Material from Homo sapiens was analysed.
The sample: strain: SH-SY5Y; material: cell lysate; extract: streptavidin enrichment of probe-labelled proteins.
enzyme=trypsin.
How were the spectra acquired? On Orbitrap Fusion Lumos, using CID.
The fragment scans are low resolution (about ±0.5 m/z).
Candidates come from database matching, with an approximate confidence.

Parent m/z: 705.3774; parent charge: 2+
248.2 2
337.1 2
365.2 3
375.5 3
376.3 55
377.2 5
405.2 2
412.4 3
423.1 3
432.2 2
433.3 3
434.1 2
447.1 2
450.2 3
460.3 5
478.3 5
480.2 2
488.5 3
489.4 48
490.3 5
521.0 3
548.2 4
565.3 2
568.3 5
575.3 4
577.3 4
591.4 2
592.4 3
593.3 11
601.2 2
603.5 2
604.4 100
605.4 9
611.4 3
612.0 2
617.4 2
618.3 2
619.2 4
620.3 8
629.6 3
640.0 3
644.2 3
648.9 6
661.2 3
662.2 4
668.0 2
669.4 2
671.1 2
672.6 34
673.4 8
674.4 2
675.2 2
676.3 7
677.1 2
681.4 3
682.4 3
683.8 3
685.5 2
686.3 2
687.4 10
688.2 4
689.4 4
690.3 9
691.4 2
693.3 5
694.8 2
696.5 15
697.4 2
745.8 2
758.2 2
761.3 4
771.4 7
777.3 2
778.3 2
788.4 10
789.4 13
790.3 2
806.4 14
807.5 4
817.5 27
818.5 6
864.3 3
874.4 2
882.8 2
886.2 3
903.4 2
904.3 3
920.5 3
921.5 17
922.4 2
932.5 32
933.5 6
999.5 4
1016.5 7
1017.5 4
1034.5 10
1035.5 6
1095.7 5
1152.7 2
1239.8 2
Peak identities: 376.3 = y1+ +K[+229.1629] | 489.4 = y2+ +I | 604.4 = y3+ +D | 817.5 = y5+ +NV | 932.5 = y6+ +D | 1095.7 = y7+ +Y | 1152.7 = y8+ +G | 620.3 = y9++ +S | 478.3 = b5+ | 593.3 = b6+ +D | 806.4 = b8+ +NV | 921.5 = b9+ +D | 1034.5 = b10+ +I | 460.3 = b5-H2O+ | 575.3 = b6-H2O+ | 689.4 = b7-H2O+ | 690.3 = b7-NH3+ | 788.4 = b8-H2O+ | 789.4 = b8-NH3+ | 903.4 = b9-H2O+ | 904.3 = b9-NH3+ | 1016.5 = b10-H2O+ | 565.3 = a6+ | 696.5 = precursor-H2O++ | 377.2 = y1+ isotope | 490.3 = y2+ isotope | 605.4 = y3+ isotope | 691.4 = b7-NH3+ isotope | 790.3 = b8-NH3+ isotope | 807.5 = b8+ isotope | 818.5 = y5+ isotope | 922.4 = b9+ isotope | 933.5 = y6+ isotope | 1035.5 = b10+ isotope
Leading candidate: IGSGYDNVDIK[+229.1629]
Assignment confidence: 99%
Formula: C59[13C]4H101N14[15N]O21
Calculated monoisotopic mass: 1408.7401 Da
Share of listed intensity explained: 67%
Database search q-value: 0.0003
Observed mass: 1408.740 Da